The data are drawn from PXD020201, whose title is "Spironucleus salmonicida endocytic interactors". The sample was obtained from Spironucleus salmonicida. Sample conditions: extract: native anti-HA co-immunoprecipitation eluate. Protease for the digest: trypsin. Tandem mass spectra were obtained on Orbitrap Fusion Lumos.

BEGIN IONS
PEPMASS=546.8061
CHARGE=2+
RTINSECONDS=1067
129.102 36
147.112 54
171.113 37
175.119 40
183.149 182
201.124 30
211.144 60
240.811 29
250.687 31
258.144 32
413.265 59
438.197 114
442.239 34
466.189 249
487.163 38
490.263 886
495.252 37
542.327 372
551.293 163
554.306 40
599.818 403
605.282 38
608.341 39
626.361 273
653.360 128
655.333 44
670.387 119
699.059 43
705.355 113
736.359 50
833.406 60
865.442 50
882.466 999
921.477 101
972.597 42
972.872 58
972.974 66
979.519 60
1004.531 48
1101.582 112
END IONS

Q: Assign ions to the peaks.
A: 147.11 [y1 +K]; 542.33 [y5]; 670.39 [y6 +Q]; 882.47 [y8 +PD]; 979.52 [y9 +P]; 490.26 [y9²⁺]; 211.14 [b2 +LP]; 705.36 [b7]; 129.10 [y1-H2O]; 258.14 [y2-NH3]; 653.36 [y6-NH3]; 865.44 [y8-NH3]; 183.15 [a2]; 171.11 [internal GI]; 438.20 [internal PPDQ]

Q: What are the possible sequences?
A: LPPDQPGIQK
Confidence in the match: 99%

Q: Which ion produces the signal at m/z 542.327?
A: The annotation at m/z 542.327 is y5, which stands for the last 5 residues (PGIQK), charge 1+.

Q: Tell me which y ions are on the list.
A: y1, y5, y6, y8 and y9.